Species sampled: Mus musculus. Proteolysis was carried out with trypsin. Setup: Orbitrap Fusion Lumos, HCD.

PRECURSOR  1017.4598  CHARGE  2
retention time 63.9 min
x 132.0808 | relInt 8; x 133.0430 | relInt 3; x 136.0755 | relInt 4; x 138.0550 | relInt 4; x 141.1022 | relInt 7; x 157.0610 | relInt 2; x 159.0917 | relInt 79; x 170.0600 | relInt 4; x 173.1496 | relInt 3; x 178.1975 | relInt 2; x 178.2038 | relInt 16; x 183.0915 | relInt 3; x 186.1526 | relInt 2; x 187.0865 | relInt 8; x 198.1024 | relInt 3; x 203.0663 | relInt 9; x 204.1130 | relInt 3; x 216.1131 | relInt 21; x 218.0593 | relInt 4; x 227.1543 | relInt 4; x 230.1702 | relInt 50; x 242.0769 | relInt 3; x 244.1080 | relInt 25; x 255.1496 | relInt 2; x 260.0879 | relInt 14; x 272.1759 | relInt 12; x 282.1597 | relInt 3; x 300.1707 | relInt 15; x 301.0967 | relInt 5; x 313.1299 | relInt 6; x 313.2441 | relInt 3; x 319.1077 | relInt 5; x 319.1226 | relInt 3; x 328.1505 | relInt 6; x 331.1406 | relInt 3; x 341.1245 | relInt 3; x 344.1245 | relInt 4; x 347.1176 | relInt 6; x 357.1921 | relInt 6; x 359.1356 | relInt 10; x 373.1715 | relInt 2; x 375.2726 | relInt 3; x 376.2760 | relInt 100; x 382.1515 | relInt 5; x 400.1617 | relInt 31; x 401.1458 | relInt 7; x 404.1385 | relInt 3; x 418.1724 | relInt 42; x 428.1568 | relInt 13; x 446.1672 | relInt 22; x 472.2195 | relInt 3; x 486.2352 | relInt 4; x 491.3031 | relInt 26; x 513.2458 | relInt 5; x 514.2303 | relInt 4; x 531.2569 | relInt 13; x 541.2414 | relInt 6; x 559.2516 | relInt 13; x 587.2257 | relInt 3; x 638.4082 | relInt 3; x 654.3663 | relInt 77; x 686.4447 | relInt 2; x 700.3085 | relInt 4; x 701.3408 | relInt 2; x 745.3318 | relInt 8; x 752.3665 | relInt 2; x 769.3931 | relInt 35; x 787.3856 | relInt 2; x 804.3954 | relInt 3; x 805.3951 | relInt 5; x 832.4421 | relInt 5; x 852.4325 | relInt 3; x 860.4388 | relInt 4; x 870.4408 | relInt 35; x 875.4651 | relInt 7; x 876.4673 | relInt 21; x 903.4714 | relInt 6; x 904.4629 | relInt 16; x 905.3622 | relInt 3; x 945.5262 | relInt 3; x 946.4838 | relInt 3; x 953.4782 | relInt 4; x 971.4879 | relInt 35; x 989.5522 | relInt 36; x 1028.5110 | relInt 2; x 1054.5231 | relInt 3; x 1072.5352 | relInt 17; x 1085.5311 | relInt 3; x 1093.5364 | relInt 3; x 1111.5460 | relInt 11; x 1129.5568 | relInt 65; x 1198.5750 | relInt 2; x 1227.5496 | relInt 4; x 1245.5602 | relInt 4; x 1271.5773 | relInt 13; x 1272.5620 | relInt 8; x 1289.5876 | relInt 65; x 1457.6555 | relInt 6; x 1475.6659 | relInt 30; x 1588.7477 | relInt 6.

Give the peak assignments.
376.2760 y1 | 491.3031 y2 | 654.3663 y3 | 769.3931 y4 | 870.4408 y5 | 971.4879 y6 | 1072.5352 y7 | 1129.5568 y8 | 1289.5876 y9 | 1475.6659 y10 | 1588.7477 y11 | 203.0663 b2 | 260.0879 b3 | 446.1672 b4 | 559.2516 b5 | 745.3318 b6 | 905.3622 b7 | 752.3665 y4-NH3 | 852.4325 y5-H2O | 953.4782 y6-H2O | 1054.5231 y7-H2O | 1111.5460 y8-H2O | 1271.5773 y9-H2O | 1272.5620 y9-NH3 | 1457.6555 y10-H2O | 242.0769 b3-H2O | 428.1568 b4-H2O | 541.2414 b5-H2O | 418.1724 a4 | 531.2569 a5 | 216.1131 int(GW-CO) | 218.0593 int(C[Carbamidomethyl]G) | 244.1080 int(GW) | 272.1759 int(WL-CO) | 300.1707 int(WL) | 301.0967 int(C[Carbamidomethyl]GT-H2O) | 319.1077 int(C[Carbamidomethyl]GT) | 319.1226 int(WC[Carbamidomethyl]-CO) | 347.1176 int(WC[Carbamidomethyl]) | 357.1921 int(GWL) | 359.1356 int(DGW) | 404.1385 int(WC[Carbamidomethyl]G) | 472.2195 int(DGWL) | 133.0430 imm C(cam) | 136.0755 imm Y | 159.0917 imm W | 230.1702 cleaved tag

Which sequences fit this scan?
SDGWLWC[Carbamidomethyl]GTTTDYDK[TMT6plex], probability 99%

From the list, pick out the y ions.
y1, y2, y3, y4, y5, y6, y7, y8, y9, y10 and y11.

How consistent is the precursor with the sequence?
Error +0.5 ppm vs. calculated m/z 1017.4593.

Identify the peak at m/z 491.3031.
The peak at m/z 491.3031 comes from y2, that is, the last 2 residues (DK), charge 1+.

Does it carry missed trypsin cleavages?
The peptide contains none.